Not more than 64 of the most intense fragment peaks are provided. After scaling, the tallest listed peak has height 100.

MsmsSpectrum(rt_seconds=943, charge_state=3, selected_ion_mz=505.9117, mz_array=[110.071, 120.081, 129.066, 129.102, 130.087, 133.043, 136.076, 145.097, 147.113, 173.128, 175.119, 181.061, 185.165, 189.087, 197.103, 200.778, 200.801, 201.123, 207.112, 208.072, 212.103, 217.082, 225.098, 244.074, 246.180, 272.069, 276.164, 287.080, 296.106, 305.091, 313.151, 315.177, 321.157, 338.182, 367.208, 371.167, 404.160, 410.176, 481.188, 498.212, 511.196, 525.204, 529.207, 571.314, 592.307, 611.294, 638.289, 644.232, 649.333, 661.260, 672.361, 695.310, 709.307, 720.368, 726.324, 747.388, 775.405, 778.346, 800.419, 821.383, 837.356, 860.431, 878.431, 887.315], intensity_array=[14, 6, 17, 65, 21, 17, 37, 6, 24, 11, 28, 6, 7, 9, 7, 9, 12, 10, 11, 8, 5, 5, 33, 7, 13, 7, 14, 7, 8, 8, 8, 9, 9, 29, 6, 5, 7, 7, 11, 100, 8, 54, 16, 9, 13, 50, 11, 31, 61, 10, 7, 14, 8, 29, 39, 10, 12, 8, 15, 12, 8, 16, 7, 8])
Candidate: SHGQDLGTAGSC[+57.0215]VVK [99%]
Modifications: carbamidomethylation on C12
Calculated monoisotopic mass: 1514.7147 Da
Error: -1.0 ppm
Share of listed intensity explained: 41%
Order taken from the database: S1-H2, G3-Q4, S11-C12
Annotation: 129.102 is y1-H2O | 649.333 is y6 | 525.204 is b5 | 225.098 is b2 | 720.368 is y7 | 147.113 is y1 | 130.087 is y1-NH3 | 133.043 is imm(C(cam)) | 860.431 is y9-H2O | 110.071 is imm(H) | 695.310 is b7 | 592.307 is y5 | 246.180 is y2 | 638.289 is b6 | 173.128 is y3++ | 778.346 is b8-H2O | 305.091 is int GSC[+57.0215] | 197.103 is a2 | 410.176 is b4 | 404.160 is int GSC[+57.0215]V | 287.080 is int GSC[+57.0215]-H2O | 878.431 is y9

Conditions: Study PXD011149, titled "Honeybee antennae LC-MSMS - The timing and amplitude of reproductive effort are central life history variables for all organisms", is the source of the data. Species sampled: Apis mellifera. Digest: trypsin. MS used: Q Exactive.